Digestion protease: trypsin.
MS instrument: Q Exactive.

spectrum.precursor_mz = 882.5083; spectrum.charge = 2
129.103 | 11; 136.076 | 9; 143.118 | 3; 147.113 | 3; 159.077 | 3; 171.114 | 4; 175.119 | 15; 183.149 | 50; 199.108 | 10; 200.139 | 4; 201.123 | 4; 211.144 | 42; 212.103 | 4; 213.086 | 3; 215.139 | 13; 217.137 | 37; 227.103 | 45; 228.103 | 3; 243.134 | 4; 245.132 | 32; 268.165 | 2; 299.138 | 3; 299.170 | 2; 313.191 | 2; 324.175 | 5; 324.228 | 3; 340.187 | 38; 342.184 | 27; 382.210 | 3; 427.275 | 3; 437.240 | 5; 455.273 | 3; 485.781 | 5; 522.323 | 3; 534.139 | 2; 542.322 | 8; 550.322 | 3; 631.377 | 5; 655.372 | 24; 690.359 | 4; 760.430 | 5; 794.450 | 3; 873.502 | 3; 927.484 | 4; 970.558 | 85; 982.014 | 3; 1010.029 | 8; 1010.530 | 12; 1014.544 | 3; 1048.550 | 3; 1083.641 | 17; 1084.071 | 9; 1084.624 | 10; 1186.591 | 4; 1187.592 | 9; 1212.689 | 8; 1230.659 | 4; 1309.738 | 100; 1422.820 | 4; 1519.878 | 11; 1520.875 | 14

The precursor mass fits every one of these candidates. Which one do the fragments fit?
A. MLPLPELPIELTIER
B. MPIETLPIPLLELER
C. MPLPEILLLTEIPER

A, i.e. MLPLPELPIELTIER. Compare the matched b and y ions: 16 for A, 3 for B and 8 for C.

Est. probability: 0.90
What each peak is:
mz,ion
175.119,y1
183.149,int. LP-CO
199.108,int. PE-CO
211.144,int. LP
215.139,int. LT
217.137,a2
227.103,int. PE
243.134,int. EL
245.132,b2
324.175,b3-H2O
324.228,int. LPL
340.187,int. LPE
342.184,b3
427.275,a4
437.240,int. PLPE
455.273,b4
485.781,y8²⁺
542.322,y9²⁺
550.322,int. PLPEL
631.377,y5
655.372,y11²⁺
794.450,b7
873.502,y7
970.558,y8
1083.641,y9
1212.689,y10
1309.738,y11
1422.820,y12
1519.878,y13
1520.875,y13 13C
Further peaks fit a co-eluting peptide: GIQTIVIGFGAETAVGDGPAVLEAMAR, 3+, precursor 881.80. Ions: b2 171.114, b3 299.170, y6 690.359, y10 1014.544, y12 1186.591